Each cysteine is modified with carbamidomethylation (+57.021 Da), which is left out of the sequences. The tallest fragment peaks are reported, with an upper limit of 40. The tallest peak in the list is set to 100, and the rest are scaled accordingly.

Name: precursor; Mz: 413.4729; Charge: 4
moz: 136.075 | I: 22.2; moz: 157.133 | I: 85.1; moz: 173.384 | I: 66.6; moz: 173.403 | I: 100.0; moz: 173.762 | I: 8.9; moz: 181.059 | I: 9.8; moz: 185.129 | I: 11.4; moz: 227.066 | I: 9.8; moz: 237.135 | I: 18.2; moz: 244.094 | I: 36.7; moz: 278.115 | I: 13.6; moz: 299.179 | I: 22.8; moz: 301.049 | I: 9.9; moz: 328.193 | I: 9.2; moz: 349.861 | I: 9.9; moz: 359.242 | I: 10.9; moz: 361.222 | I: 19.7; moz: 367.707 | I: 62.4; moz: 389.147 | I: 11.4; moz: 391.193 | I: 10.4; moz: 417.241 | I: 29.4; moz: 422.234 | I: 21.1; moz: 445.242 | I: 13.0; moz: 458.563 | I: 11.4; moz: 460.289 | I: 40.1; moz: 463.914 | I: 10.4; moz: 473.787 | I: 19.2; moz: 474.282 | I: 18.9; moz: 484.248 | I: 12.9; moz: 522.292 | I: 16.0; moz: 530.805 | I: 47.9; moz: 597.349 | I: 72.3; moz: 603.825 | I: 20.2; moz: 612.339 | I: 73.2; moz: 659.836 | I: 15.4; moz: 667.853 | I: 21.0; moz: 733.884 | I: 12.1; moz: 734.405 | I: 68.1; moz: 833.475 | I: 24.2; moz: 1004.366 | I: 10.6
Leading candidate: AIDQYNLVHHVVSR
Certainty: almost certain
Runners-up: none
Error: -0.8 ppm
Matched intensity: 67%
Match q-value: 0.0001
Species: Ferrimicrobium acidiphilum
Measured neutral mass: 1649.862 Da
Peaks accounted for:
mz,ion
157.133,a2
612.339,y10²⁺
597.349,y5
734.405,y6
367.707,y6²⁺
530.805,y9²⁺
460.289,y4
244.094,DQ internal
417.241,y7²⁺
833.475,y7
299.179,y5²⁺
136.075,imm. Y
667.853,y11-NH3²⁺
603.825,y10-NH3²⁺
361.222,y3
473.787,y8²⁺
237.135,VH internal
522.292,y9-NH3²⁺
278.115,YN internal
733.884,y12²⁺
185.129,b2
463.914,b12³⁺

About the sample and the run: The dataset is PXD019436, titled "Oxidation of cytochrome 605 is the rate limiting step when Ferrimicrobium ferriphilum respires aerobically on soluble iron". The analysed material came from Ferrimicrobium acidiphilum DSM 19497. Recorded for this sample: run type: fraction series; strain: DSM 19497; material: cells; fraction: basic reverse phase fraction 12. The protease used was trypsin. MS instrument: Orbitrap Fusion | fragmentation: HCD.